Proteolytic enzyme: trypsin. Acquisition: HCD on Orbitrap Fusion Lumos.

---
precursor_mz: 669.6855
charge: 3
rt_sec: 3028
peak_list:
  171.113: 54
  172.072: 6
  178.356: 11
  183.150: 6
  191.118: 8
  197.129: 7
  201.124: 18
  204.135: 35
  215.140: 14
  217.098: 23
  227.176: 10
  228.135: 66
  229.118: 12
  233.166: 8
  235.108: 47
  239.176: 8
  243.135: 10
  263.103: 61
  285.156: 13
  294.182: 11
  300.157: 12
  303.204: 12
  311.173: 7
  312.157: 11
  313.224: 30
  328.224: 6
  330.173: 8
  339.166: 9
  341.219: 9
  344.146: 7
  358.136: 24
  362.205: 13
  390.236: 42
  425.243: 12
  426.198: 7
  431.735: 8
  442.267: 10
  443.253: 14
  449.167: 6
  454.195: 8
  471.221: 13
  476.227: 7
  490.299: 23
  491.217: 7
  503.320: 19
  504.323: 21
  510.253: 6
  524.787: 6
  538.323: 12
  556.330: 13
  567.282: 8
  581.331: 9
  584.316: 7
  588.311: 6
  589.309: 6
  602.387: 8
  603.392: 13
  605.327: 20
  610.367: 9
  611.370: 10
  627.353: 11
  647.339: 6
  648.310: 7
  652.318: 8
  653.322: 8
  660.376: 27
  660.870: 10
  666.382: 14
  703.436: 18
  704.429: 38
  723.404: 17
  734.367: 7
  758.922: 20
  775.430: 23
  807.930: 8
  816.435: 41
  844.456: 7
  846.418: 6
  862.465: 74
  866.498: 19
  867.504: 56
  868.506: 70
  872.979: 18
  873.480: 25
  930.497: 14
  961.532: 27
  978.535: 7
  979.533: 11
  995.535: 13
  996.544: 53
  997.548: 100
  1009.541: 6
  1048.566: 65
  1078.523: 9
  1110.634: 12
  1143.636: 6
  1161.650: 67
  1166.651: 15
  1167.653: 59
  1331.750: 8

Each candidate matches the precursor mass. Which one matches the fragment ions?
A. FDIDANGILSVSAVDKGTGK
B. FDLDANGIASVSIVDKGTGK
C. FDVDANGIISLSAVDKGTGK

FDIDANGILSVSAVDKGTGK, choice A. b and y ions matched in the spectrum: 21 for A, 15 for B and 10 for C.

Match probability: 99%
Annotated peaks:
204.135 y(2)
235.108 a(2)
263.103 b(2)
285.156 int. NGI
300.157 int. IDA
344.146 int. DID
358.136 int. DANG
362.205 y(4)
431.735 y(9)²⁺
490.299 y(5)
491.217 b(4)
524.787 y(11)²⁺
581.331 y(12)²⁺
605.327 y(6)
666.382 y(14)²⁺
723.404 y(15)²⁺
758.922 y(16)²⁺
775.430 y(8)
807.930 y(17)-NH3²⁺
816.435 y(17)²⁺
844.456 y(9)-H2O
862.465 y(9)
872.979 y(18)²⁺
873.480 y(18)²⁺ 13C
930.497 y(19)²⁺
961.532 y(10)
1048.566 y(11)
1143.636 y(12)-H2O
1161.650 y(12)
1331.750 y(14)
Likely interfering peptide: GLGLEYTVISVGK (2+, m/z 668.38): b(2) 171.113, b(3) 228.135, y(3) 303.204, b(4) 341.219, y(4) 390.236, y(5) 503.320, y(6) 602.387, y(7) 703.436, y(8) 866.498